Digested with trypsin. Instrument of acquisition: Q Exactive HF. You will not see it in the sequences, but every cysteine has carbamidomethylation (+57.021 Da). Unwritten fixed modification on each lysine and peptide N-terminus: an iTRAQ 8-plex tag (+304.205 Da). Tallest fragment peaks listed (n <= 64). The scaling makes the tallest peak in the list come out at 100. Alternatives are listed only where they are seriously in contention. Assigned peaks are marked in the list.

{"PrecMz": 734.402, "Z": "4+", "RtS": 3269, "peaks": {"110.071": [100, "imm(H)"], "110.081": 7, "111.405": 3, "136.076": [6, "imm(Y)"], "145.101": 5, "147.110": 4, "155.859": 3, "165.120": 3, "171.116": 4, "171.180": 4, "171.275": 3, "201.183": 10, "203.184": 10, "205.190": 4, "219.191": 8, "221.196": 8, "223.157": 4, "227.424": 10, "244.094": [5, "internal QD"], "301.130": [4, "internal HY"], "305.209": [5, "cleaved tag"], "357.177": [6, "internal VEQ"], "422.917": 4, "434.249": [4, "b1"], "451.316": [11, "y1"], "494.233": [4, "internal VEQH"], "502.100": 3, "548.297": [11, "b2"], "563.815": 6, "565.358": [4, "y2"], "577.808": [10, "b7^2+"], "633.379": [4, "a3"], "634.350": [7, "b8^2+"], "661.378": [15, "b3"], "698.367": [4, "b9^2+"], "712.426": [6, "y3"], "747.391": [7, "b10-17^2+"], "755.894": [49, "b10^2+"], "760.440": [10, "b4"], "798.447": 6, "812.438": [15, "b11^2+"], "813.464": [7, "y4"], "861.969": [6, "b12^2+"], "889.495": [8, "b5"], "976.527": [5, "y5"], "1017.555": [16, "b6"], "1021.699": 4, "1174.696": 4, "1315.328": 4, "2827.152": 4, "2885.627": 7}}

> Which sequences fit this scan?
ENLVEQHIQDIVVHYTFNK, confident, 99%